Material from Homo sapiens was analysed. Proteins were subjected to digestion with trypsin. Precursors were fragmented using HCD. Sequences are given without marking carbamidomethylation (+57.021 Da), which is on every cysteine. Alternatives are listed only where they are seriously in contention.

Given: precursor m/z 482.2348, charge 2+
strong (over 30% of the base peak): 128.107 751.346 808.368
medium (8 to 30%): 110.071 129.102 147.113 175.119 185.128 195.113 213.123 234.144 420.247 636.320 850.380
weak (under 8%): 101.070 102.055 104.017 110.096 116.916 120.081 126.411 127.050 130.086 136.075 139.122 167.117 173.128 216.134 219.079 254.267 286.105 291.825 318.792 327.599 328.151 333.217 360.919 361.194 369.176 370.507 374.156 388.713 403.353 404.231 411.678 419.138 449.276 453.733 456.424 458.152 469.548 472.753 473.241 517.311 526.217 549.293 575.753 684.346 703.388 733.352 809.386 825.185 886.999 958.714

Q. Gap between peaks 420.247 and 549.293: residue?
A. The distance between the peaks is 129.046, which fits the residue mass of glutamate (E), 129.043.

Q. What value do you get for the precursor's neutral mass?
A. Neutral mass = 2 × (m/z − 1.00728) = 962.455 Da.

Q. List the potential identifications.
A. (ac)-LGDSESVSK
How sure: very high, 99%

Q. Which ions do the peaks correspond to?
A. y1 = 147.113, y2 = 234.144, y3 = 333.217, y4 = 420.247, y5 = 549.293, y6 = 636.320, y7 = 751.346, y8 = 808.368, b2 = 213.123, b3 = 328.151, y1-H2O = 129.102, y1-NH3 = 130.086, y2-H2O = 216.134, b2-H2O = 195.113, b5-H2O = 526.217, a1 = 128.107, a2 = 185.128, DSES internal = 419.138, imm E = 102.055

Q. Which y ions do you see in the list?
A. y1, y2, y3, y4, y5, y6, y7 and y8.

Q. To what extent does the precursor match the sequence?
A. Calculation gives m/z 482.2351, hence an error of -0.6 ppm.

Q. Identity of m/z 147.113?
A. Ion y1 is the peak at m/z 147.113: the last residue (K), charge 1+.